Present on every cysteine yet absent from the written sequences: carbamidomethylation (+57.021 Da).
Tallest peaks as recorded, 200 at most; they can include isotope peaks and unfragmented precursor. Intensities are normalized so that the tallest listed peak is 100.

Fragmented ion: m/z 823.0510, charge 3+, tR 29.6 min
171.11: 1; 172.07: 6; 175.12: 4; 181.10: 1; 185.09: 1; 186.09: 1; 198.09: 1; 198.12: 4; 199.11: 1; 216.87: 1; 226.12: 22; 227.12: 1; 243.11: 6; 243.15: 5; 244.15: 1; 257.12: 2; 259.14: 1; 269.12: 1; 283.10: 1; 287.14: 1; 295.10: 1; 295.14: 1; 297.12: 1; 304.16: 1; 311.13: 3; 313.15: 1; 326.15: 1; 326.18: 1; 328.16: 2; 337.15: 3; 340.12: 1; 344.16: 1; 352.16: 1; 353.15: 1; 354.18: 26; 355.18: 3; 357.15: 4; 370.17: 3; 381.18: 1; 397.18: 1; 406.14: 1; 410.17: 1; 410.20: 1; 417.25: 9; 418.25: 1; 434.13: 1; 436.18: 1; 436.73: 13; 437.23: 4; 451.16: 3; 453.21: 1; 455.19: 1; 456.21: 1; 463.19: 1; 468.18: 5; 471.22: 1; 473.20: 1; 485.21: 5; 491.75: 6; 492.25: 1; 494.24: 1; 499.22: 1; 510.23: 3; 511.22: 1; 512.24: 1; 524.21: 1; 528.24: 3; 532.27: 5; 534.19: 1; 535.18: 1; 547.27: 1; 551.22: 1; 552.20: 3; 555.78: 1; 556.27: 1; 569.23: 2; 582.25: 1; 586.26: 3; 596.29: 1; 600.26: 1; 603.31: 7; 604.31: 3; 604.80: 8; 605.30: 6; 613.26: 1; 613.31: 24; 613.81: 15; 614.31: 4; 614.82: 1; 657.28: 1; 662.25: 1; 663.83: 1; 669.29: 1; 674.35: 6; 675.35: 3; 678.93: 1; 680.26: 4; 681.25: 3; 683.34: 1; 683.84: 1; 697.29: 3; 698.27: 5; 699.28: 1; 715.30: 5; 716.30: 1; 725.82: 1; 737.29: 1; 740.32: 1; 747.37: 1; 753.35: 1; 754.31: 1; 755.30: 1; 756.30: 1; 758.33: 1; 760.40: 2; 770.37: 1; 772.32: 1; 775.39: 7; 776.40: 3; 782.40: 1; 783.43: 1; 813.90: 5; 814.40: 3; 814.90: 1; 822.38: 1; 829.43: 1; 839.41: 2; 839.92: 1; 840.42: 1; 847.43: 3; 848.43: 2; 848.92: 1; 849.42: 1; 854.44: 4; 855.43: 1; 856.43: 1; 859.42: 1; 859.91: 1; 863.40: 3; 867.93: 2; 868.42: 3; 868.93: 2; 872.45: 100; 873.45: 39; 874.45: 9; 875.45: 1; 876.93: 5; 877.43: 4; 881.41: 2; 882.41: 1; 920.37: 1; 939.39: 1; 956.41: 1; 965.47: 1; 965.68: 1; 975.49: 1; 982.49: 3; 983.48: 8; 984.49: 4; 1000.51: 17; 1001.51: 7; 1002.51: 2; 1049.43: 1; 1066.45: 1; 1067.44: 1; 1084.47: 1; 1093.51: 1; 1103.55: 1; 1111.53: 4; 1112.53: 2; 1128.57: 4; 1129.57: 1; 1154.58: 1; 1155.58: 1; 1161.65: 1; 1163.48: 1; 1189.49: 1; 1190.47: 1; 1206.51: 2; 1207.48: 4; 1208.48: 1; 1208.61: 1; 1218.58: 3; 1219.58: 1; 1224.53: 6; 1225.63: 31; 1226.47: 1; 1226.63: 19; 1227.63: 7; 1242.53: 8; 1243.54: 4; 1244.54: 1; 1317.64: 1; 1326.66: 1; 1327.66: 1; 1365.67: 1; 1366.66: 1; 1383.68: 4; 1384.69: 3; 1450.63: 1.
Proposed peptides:
#1 GNANQTEGPSQGTPQQPTAADLER: 99%
Mass error: -2.4 ppm
Matched intensity: 74%
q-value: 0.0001
Observed mass: 2466.131 Da
Order taken from the database: G1-N2, P9-S10
Identified fragments:
872.45 → y8
873.45 → y8 M+1
354.18 → internal PQQ
613.31 → y11 2+
226.12 → internal PQ
1000.51 → y9
613.81 → y11 2+ M+1
436.73 → y8 2+
874.45 → y8 M+2
417.25 → y3
1242.53 → b13
604.80 → y11-NH3 2+
983.48 → y9-NH3
603.31 → y5
1001.51 → y9 M+1
775.39 → y7
674.35 → y6
605.30 → y11-NH3 2+ M+1
243.11 → b3
491.75 → y9-H2O 2+
172.07 → b2
1224.53 → b13-H2O
698.27 → b7-NH3
468.18 → b5-NH3
485.21 → b5
876.93 → y17 2+
532.27 → y4
715.30 → b7
175.12 → y1
854.44 → y8-H2O
1111.53 → y10-NH3
984.49 → y9-NH3 M+1
877.43 → y17 2+ M+1
614.31 → y11 2+ M+2
1243.54 → b13 M+1
1128.57 → y10
1383.68 → y13
437.23 → y8 2+ M+1
357.15 → b4
198.12 → internal PQ-CO
355.18 → internal PQQ M+1
697.29 → b7-H2O
370.17 → internal GPSQ
868.42 → y17-NH3 2+
776.40 → y7 M+1
586.26 → b6
604.31 → y5 M+1
675.35 → y6 M+1
982.49 → y9-H2O
1384.69 → y13 M+1
569.23 → b6-NH3
1112.53 → y10-NH3 M+1
839.41 → y16-H2O 2+
257.12 → internal QQ
868.93 → y17-NH3 2+ M+1
1002.51 → y9 M+2
867.93 → y17-H2O 2+
471.22 → internal PSQGT
855.43 → y8-NH3
340.12 → b4-NH3
1244.54 → b13 M+2
754.31 → b8-H2O
227.12 → internal PQ M+1
755.30 → b8-NH3
492.25 → y9-H2O 2+ M+1
199.11 → internal TP
1067.44 → b11-NH3
939.39 → b10-NH3
683.34 → y13-H2O 2+
1365.67 → y13-H2O
1084.47 → b11
418.25 → y3 M+1
186.09 → internal NA
683.84 → y13-H2O 2+ M+1
1326.66 → y12
555.78 → y10-H2O 2+
699.28 → b7-NH3 M+1
756.30 → b8-NH3 M+1
181.10 → internal TP-H2O
663.83 → y12 2+
614.82 → y11 2+ M+3
1129.57 → y10 M+1
1450.63 → b15-NH3
772.32 → b8
473.20 → internal NQTE
287.14 → y2-NH3
304.16 → y2
956.41 → b10
840.42 → y16-H2O 2+ M+2
171.11 → internal TP-CO
839.92 → y16-H2O 2+ M+1
344.16 → internal NQT
856.43 → y8-NH3 M+1
875.45 → y8 M+3
1327.66 → y12 M+1
313.15 → internal PSQ
1066.45 → b11-H2O
185.09 → internal PS
326.15 → internal NQT-H2O
716.30 → b7 M+1
556.27 → y10-NH3 2+
456.21 → internal PTAAD
295.14 → internal PSQ-H2O
747.37 → y14-H2O 2+

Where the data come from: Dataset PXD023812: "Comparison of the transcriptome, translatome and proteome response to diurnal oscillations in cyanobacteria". Sampled organism(s): Synechocystis sp. PCC 6803 substr. GT-I. Recorded for this sample: strain: PCC 6803 substrain GT-I; material: cells; medium: BG-11; setting: turbidostat photobioreactor, artificial day-night light regime, 7% CO2. The proteins were cleaved with trypsin. Mass spectrometer Q Exactive HF, fragmentation HCD.